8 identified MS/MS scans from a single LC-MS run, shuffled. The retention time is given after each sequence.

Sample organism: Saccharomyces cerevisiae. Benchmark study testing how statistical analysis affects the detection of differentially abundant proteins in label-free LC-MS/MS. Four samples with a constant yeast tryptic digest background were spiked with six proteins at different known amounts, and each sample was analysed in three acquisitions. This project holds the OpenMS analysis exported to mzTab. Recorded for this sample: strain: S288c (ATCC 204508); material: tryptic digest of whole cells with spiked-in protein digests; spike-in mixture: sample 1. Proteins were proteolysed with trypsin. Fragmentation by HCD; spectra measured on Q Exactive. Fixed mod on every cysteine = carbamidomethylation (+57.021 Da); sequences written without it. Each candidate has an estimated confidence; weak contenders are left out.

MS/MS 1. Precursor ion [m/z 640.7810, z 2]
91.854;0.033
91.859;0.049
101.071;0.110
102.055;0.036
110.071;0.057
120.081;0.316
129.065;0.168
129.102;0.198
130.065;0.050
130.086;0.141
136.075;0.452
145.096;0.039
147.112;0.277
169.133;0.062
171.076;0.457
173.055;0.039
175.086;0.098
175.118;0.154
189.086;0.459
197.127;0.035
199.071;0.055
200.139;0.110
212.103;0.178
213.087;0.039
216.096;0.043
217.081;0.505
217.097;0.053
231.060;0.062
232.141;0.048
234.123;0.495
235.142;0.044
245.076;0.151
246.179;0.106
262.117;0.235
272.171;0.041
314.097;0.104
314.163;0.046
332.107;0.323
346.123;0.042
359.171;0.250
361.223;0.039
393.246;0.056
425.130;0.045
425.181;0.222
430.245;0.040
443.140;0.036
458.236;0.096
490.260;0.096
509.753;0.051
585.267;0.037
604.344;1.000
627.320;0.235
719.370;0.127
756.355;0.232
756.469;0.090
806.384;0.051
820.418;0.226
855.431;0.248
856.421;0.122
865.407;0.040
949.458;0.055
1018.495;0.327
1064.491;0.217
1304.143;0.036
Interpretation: TDDETDPNFVK - 90%
Peaks accounted for:
147.112: y1
246.179: y2
393.246: y3
604.344: y5
719.370: y6
820.418: y7
949.458: y8
1064.491: y9
217.081: b2
332.107: b3
129.102: y1-H2O
130.086: y1-NH3
490.260: y4-NH3
199.071: b2-H2O
314.097: b3-H2O
443.140: b4-H2O
189.086: a2
212.103: internal PN
213.087: internal DP
231.060: internal DD
234.123: internal NF-CO
245.076: internal DE
262.117: internal NF
346.123: internal DET
359.171: internal PNF
458.236: internal PNFV
102.055: immonium E
120.081: immonium F
Elution time: 42.0 minutes

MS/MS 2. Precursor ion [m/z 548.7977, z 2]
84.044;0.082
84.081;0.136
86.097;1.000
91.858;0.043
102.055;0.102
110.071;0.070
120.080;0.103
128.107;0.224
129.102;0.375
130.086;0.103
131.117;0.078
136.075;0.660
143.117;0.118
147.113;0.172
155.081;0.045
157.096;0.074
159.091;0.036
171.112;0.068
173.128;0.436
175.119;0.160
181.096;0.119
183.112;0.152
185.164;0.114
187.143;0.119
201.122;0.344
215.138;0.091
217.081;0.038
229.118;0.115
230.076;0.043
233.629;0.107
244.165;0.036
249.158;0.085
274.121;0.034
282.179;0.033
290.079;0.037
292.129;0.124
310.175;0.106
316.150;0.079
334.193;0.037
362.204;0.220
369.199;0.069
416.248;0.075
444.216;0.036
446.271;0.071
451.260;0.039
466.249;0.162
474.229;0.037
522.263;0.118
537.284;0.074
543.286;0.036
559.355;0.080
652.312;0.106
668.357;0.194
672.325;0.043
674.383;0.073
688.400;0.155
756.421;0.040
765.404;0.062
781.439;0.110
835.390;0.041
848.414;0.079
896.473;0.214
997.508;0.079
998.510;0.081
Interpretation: VTDISTGIYK - 99%
Peaks accounted for:
147.113: y1
310.175: y2
668.357: y6
781.439: y7
896.473: y8
997.508: y9
201.122: b2
316.150: b3
129.102: y1-H2O
130.086: y1-NH3
183.112: b2-H2O
173.128: a2
143.117: internal GI-CO
171.112: internal GI
217.081: internal TD
229.118: internal DI
84.081: immonium K-NH3
86.097: immonium L/I
136.075: immonium Y
998.510: y9+i
Elution time: 50.4 minutes

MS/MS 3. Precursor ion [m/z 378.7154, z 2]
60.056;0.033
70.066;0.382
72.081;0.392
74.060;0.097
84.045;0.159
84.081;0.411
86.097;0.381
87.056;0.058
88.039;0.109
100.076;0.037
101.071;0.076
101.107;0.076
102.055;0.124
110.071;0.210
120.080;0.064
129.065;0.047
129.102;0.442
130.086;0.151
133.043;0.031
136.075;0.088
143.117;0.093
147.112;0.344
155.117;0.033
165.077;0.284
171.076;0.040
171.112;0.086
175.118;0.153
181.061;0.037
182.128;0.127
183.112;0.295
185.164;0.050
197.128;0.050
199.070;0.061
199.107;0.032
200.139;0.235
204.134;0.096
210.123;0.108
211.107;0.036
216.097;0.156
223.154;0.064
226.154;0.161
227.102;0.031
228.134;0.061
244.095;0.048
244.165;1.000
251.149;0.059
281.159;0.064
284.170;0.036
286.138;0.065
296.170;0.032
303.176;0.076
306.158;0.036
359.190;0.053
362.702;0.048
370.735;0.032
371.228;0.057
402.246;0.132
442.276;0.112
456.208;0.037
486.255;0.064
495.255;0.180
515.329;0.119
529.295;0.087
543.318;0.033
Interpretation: QVAVDPK - 98%
Peaks accounted for:
147.112: y1
244.165: y2
359.190: y3
529.295: y5
228.134: b2
129.102: y1-H2O
130.086: y1-NH3
226.154: y2-H2O
210.123: b2-H2O
211.107: b2-NH3
281.159: b3-H2O
495.255: b5-H2O
101.071: a1
200.139: a2
286.138: internal AVD
70.066: immonium P
72.081: immonium V
84.045: immonium Q-NH3
84.081: immonium K-NH3
88.039: immonium D
101.107: immonium K
Elution time: 21.4 minutes

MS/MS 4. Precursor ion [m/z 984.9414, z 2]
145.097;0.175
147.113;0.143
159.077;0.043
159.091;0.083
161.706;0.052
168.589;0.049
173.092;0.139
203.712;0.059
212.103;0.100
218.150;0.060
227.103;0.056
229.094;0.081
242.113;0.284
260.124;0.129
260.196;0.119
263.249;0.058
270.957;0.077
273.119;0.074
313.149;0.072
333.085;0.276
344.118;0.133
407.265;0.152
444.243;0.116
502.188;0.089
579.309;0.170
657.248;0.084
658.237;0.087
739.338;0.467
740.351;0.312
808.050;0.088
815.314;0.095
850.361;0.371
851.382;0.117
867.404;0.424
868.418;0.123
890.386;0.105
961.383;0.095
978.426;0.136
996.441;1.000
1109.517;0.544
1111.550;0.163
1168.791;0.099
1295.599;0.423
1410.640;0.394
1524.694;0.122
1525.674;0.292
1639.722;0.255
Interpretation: TASANNDWIEQCGDFLK - 99%
Peaks accounted for:
147.113: y1
260.196: y2
407.265: y3
579.309: y5
739.338: y6
867.404: y7
996.441: y8
1109.517: y9
1295.599: y10
1410.640: y11
1524.694: y12
173.092: b2
260.124: b3
850.361: y7-NH3
978.426: y8-H2O
890.386: y15-NH3^2
242.113: b3-H2O
313.149: b4-H2O
657.248: b7-NH3
145.097: a2
159.077: internal AS
229.094: internal NN
273.119: internal SAN
333.085: internal CGD
344.118: internal NND
159.091: immonium W
Elution time: 82.0 minutes

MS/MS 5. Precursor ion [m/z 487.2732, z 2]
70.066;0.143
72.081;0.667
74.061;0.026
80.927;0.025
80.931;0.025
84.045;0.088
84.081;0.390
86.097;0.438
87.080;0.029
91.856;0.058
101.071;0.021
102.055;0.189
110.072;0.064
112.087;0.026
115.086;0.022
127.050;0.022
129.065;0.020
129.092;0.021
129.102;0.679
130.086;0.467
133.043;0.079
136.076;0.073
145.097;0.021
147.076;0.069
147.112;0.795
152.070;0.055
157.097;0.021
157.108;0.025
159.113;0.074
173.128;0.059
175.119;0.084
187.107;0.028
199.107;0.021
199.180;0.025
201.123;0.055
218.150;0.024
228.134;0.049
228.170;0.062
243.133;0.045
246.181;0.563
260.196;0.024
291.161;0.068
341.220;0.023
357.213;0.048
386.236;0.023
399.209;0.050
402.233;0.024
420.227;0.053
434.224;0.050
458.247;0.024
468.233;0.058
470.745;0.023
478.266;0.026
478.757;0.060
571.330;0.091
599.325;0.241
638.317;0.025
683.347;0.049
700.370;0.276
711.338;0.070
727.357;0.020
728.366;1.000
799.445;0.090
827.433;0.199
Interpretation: RGGQSLEVK - 95%
Peaks accounted for:
147.112: y1
246.181: y2
399.209: b4
599.325: b6
728.366: b7
827.433: b8
129.102: y1-H2O
130.086: y1-NH3
228.170: y2-H2O
357.213: y3-H2O
468.233: b5-H2O
291.161: b6-H2O^2
711.338: b7-NH3
571.330: a6
700.370: a7
799.445: a8
478.266: precursor-H2O^2
478.757: precursor-NH3^2
173.128: internal SL-CO
201.123: internal SL
243.133: internal LE
72.081: immonium V
84.045: immonium E-H2O
84.081: immonium K-NH3
86.097: immonium L/I
101.071: immonium Q
102.055: immonium E
112.087: immonium R-NH3
Elution time: 18.6 minutes

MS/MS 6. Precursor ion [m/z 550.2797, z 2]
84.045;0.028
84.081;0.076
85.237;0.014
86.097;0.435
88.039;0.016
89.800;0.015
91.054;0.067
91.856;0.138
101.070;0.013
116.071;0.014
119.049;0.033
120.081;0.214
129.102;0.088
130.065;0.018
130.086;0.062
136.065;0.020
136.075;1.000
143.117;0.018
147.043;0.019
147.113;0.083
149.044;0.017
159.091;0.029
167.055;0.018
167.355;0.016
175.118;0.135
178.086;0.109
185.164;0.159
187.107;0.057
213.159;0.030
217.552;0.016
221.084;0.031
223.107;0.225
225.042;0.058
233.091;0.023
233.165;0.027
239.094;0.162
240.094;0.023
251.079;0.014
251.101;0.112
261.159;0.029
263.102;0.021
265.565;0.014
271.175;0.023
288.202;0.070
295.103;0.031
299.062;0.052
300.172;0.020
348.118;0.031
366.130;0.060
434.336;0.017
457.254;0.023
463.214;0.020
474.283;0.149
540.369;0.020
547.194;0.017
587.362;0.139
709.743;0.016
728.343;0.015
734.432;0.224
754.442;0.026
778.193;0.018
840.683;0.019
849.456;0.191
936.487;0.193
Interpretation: YSDFLWLR - 99%
Peaks accounted for:
175.118: y1
288.202: y2
474.283: y3
587.362: y4
734.432: y5
849.456: y6
936.487: y7
251.101: b2
366.130: b3
271.175: y2-NH3
457.254: y3-NH3
233.091: b2-H2O
348.118: b3-H2O
223.107: a2
233.165: internal FL-CO
261.159: internal FL
263.102: internal DF
300.172: internal LW
463.214: internal SDFL
86.097: immonium L/I
88.039: immonium D
120.081: immonium F
136.075: immonium Y
159.091: immonium W
Elution time: 89.6 minutes

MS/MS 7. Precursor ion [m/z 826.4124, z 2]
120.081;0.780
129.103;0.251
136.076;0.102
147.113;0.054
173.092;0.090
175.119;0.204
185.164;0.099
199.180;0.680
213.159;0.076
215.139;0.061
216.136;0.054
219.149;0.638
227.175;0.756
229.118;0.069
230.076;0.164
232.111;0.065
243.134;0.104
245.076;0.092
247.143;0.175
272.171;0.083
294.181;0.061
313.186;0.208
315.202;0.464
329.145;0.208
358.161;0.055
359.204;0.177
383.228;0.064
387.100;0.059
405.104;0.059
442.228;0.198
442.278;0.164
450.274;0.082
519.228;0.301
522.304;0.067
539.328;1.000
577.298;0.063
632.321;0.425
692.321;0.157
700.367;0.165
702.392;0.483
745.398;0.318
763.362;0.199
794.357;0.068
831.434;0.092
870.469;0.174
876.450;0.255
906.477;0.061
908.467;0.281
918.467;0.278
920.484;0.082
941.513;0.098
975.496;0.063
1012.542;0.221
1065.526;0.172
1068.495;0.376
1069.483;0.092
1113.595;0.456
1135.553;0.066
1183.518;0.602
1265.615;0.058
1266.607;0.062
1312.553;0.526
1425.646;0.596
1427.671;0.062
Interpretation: IIIEDCYLLCSPR - 99%
Peaks accounted for:
175.119: y1
272.171: y2
359.204: y3
519.228: y4
632.321: y5
745.398: y6
908.467: y7
1068.495: y8
1183.518: y9
1312.553: y10
1425.646: y11
227.175: b2
199.180: a2
358.161: internal IED
405.104: internal EDC
136.076: immonium Y
Elution time: 83.6 minutes

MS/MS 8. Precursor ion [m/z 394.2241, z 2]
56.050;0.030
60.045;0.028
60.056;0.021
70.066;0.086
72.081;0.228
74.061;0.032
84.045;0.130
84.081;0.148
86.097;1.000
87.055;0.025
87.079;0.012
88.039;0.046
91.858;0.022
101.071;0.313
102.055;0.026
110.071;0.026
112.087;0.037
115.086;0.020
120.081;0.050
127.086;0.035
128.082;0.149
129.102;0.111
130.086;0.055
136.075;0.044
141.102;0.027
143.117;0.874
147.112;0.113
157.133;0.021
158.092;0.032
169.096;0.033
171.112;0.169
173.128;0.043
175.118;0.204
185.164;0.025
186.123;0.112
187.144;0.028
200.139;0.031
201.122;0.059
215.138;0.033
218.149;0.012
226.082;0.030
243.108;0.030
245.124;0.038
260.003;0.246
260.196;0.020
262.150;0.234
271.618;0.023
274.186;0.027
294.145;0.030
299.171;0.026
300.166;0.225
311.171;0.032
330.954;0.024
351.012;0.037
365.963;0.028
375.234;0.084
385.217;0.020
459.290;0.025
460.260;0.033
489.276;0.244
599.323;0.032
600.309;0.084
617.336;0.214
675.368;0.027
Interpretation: GLQNISR - 99%
Peaks accounted for:
175.118: y1
262.150: y2
375.234: y3
489.276: y4
617.336: y5
171.112: b2
299.171: b3
158.092: y1-NH3
245.124: y2-NH3
599.323: y5-H2O
600.309: y5-NH3
300.166: y5-H2O^2
143.117: a2
385.217: precursor-H2O^2
173.128: internal IS-CO
201.122: internal IS
243.108: internal QN
60.045: immonium S
84.045: immonium Q-NH3
86.097: immonium L/I
87.055: immonium N
101.071: immonium Q
112.087: immonium R-NH3
Elution time: 28.8 minutes